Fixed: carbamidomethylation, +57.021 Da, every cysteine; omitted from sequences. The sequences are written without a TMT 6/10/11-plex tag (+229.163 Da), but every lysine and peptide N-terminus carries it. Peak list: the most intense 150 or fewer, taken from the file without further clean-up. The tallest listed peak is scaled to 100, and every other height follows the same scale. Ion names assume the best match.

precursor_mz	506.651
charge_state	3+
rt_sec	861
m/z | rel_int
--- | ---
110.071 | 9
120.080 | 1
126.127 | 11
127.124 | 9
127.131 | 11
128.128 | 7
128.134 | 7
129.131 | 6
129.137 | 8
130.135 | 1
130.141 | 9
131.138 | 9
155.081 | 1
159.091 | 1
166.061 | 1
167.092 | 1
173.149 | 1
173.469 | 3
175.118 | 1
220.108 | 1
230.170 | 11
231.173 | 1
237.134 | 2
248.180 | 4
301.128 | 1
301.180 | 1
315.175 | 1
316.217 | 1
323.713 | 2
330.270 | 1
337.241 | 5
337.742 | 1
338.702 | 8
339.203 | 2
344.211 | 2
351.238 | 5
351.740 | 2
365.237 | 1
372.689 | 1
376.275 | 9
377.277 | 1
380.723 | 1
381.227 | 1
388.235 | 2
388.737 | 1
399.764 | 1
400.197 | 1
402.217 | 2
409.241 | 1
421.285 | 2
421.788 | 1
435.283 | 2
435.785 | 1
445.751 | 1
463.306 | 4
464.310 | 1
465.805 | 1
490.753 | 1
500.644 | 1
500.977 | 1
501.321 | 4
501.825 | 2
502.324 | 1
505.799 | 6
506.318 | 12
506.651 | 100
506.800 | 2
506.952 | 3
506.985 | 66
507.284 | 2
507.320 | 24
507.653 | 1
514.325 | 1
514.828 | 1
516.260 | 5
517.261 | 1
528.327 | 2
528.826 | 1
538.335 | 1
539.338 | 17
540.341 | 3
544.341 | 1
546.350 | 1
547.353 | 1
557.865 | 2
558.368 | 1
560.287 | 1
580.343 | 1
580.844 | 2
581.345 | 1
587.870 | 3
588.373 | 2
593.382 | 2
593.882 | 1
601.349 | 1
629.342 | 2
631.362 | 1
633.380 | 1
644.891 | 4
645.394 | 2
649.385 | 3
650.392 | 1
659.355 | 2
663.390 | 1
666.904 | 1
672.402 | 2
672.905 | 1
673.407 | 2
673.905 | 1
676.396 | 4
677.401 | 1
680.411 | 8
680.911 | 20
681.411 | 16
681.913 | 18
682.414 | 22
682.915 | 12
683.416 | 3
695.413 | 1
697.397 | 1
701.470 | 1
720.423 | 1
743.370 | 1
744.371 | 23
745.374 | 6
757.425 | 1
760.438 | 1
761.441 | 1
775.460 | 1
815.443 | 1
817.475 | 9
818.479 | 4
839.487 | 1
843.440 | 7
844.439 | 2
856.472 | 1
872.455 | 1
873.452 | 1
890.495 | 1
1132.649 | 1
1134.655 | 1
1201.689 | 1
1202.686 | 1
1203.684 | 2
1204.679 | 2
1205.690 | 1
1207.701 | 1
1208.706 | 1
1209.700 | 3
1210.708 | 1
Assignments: 126.13 is reporter; 127.12 is reporter; 127.13 is reporter; 128.13 is reporter; 128.13 is reporter; 129.13 is reporter; 129.14 is reporter; 130.14 is reporter; 130.14 is reporter; 131.14 is reporter; 159.09 is imm. W; 230.17 is tag ion; 231.17 is tag ion isotope; 316.22 is a1; 344.21 is b1; 351.24 is b2 2+; 351.74 is b2 2+ isotope; 376.28 is y1; 377.28 is y1 isotope; 399.76 is b3 2+; 409.24 is y5 2+; 435.28 is b4 2+; 435.79 is b4 2+ isotope; 463.31 is y2; 464.31 is y2 isotope; 500.64 is precursor-H2O 3+; 500.98 is precursor-NH3 3+; 506.65 is precursor 3+; 506.99 is precursor 3+ isotope; 507.32 is precursor 3+ 2nd isotope; 507.65 is precursor 3+ 3rd isotope; 528.33 is b5 2+; 528.83 is b5 2+ isotope; 587.87 is y6 2+; 588.37 is y6 2+ isotope; 649.39 is y3; 650.39 is y3 isotope; 701.47 is b2; 720.42 is y4; 817.48 is y5; 818.48 is y5 isotope
Peptide: NKPAWSK, confident
Formula: C62[13C]12H119N14[15N]3O16
Calculated monoisotopic mass: 1516.9334 Da
Backbone bonds with an ion: 6 of 6
Protein's organism: Chaetomium thermophilum
Observed mass: 1516.931 Da
Apparently also in the isolation window: GDNIDVHYK, charge 3, m/z 506.94; its peaks: 402.22 is b2; 516.26 is b3; 539.34 is y2; 629.34 is b4; 676.40 is y3; 744.37 is b5; 775.46 is y4; 843.44 is b6; 890.50 is y5

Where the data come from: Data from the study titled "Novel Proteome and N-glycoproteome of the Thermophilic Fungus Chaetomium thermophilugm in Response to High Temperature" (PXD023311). The sample was obtained from Thermochaetoides thermophila. The sample: strain: CGMCC 3.17990; material: mycelium; medium: CCM medium; time: 3 days growth; temperature: 30, 50 and 55 °C mixed in one TMT set; fraction: 11. Protein digestion was performed with trypsin. Mass spectrometer: Q Exactive Plus. Fragmentation method: HCD.